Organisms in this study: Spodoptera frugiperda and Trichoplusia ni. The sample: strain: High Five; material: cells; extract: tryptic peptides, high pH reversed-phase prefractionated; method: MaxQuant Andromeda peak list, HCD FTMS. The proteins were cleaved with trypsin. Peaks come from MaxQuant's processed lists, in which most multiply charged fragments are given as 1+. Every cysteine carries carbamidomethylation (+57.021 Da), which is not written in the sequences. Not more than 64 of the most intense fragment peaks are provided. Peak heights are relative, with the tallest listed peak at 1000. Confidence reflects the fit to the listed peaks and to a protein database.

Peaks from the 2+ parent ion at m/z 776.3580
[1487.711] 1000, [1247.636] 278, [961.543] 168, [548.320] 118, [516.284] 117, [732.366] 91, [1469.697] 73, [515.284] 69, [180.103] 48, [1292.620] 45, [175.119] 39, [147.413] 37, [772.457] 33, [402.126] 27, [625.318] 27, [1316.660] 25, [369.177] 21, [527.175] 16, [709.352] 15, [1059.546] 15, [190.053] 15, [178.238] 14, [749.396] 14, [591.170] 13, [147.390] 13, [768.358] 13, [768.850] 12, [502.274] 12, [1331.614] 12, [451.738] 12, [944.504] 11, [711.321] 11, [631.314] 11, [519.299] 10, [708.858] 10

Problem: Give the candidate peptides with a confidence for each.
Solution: [+42.0106]-M[+15.9949]DGNDLVTETSRR (confidence 99%)

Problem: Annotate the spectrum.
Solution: y1 = 175.119, y4 = 519.299, y6 = 749.396, y8 = 961.543, y11 = 1247.636, b1 = 190.053, b5 = 591.170, y4-NH3 = 502.274, y5-NH3 = 631.314, y6-NH3 = 732.366, y9-NH3 = 1059.546, b5-CH4SO = 527.175, int(DGND) = 402.126

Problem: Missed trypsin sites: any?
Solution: Uncut after R12; total 1.

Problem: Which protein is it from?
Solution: Protein RER1 (LOC118266758, A0A2H1VH83, Spodoptera frugiperda), residues 2 to 14 (not unique: other genes encoding it, 1).

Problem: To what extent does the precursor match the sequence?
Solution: The theoretical m/z is 776.3570, which gives an error of +1.3 ppm.

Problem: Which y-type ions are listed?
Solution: y1, y4, y6, y8 and y11.